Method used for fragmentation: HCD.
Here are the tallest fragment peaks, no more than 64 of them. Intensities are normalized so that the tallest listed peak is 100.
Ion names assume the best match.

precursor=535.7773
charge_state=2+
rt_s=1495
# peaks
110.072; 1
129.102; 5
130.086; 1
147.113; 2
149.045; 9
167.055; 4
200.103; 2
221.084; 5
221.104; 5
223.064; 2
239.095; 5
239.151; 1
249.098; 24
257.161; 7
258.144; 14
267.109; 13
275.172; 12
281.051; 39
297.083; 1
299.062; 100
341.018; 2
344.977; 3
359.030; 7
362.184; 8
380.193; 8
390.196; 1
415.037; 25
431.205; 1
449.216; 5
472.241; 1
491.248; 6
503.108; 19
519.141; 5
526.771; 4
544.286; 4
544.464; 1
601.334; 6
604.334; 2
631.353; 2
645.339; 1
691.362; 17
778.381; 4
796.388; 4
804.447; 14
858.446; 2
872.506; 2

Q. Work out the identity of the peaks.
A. 147.113 is y1; 275.172 is y2; 390.196 is y3; 491.248 is y4; 604.334 is y5; 691.362 is y6; 804.447 is y7; 267.109 is b2; 380.193 is b3; 796.388 is b7; 129.102 is y1-H2O; 130.086 is y1-NH3; 257.161 is y2-H2O; 258.144 is y2-NH3; 249.098 is b2-H2O; 362.184 is b3-H2O; 449.216 is b4-H2O; 778.381 is b7-H2O; 526.771 is precursor-H2O²⁺; 110.072 is imm(H)

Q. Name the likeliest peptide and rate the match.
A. EHLSLTDQK
Match probability: 99%

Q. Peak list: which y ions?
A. y1, y2, y3, y4, y5, y6 and y7.

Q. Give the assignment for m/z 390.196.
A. mz=390.196; ion=y3; description=the last 3 residues (DQK), charge 1+